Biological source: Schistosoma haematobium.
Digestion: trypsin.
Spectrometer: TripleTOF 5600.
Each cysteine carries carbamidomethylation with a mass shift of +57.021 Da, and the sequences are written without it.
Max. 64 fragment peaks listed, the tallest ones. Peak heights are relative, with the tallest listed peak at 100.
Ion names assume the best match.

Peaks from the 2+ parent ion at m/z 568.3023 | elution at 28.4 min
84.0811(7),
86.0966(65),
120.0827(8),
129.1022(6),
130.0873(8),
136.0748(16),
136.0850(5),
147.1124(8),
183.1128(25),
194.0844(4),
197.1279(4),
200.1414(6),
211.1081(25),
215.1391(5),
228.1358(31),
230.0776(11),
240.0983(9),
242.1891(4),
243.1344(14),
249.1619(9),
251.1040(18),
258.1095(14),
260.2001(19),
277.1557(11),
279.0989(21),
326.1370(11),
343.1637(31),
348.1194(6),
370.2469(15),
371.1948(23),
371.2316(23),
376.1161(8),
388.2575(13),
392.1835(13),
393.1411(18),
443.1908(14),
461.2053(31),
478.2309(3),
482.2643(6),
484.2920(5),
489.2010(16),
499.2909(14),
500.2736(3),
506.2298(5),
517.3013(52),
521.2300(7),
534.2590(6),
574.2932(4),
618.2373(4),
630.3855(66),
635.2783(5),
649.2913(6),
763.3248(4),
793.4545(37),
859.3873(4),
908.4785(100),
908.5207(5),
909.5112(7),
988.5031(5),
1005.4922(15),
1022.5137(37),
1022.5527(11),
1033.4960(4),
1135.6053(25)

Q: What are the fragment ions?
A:
908.4785: y7
630.3855: y5
86.0966: imm(L/I)
517.3013: y4
793.4545: y6
1022.5137: y8
228.1358: b2
343.1637: b3
1135.6053: precursor
211.1081: b2-NH3
371.1948: int. LEQ
371.2316: y3-NH3
279.0989: int. DY
260.2001: y2
393.1411: int. NDY
251.1040: int. DY-CO
136.0748: imm(Y)
489.2010: b4-NH3
1005.4922: y8-NH3
370.2469: y3-H2O
258.1095: int. EQ
499.2909: y4-H2O
243.1344: int. LE
388.2575: y3
392.1835: int. DYL
230.0776: int. ND
277.1557: int. YL
326.1370: b3-NH3
249.1619: int. YL-CO
240.0983: int. EQ-H2O
147.1124: y1
130.0873: y1-NH3
521.2300: int. DYLE
84.0811: imm(K-NH3)
129.1022: y1-H2O
200.1414: a2
534.2590: int. YLEQ
215.1391: int. LE-CO
506.2298: b4
859.3873: b7-NH3
242.1891: y2-H2O
478.2309: a4
500.2736: y4-NH3

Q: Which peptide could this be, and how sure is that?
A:
#1 LNDYLEQLK (confidence 0.99)

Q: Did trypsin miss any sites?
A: Count: 0.